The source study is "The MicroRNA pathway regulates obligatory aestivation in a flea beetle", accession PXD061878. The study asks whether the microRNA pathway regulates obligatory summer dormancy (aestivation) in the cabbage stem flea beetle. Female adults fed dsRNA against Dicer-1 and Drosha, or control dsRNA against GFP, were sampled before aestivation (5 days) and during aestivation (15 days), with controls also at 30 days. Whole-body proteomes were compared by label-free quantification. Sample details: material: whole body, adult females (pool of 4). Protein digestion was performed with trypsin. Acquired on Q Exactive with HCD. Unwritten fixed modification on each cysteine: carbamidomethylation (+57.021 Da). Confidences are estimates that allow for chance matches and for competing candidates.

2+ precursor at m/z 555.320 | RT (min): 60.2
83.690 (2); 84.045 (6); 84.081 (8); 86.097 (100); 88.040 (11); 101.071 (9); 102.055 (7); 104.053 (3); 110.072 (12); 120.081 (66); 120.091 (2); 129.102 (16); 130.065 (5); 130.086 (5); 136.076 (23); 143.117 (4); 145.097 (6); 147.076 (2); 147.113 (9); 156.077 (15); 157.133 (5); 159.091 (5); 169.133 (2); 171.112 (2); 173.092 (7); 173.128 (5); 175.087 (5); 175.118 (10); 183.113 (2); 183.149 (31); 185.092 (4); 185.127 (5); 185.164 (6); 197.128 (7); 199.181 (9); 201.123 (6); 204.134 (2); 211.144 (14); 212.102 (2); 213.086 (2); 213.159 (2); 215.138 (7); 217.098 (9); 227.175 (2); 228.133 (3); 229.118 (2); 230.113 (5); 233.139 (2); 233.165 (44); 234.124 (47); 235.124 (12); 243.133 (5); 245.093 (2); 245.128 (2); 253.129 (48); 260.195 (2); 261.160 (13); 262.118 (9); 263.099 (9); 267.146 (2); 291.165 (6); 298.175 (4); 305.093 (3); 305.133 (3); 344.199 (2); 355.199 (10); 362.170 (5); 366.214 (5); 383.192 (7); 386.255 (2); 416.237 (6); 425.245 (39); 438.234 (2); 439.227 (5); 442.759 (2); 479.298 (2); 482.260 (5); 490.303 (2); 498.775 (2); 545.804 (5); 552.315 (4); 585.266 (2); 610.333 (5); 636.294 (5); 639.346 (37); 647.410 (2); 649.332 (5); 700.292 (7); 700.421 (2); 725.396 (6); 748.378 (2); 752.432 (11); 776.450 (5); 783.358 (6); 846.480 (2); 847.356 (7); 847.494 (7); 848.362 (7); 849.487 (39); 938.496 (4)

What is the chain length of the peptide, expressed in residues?
9 residues.

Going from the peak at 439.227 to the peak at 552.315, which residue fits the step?
gap=113.088; residue=leucine or isoleucine (L/I); residue mass=113.084

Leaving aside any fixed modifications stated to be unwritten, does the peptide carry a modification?
None to report.

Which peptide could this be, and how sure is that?
LFPLSLYTR
Probability correct: 99%

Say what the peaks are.
86.097 [imm. L/I]; 120.081 [imm. F]; 136.076 [imm. Y]; 173.128 [internal LS-28]; 175.118 [y1]; 183.113 [internal LS-18]; 183.149 [internal PL-28]; 201.123 [internal LS]; 211.144 [internal PL]; 233.165 [a2]; 245.128 [internal FP]; 261.160 [b2]; 298.175 [internal PLS]; 416.237 [y7-18^2]; 425.245 [y7^2]; 439.227 [y3]; 498.775 [y8^2]; 552.315 [y4]; 639.346 [y5]; 752.432 [y6]; 849.487 [y7]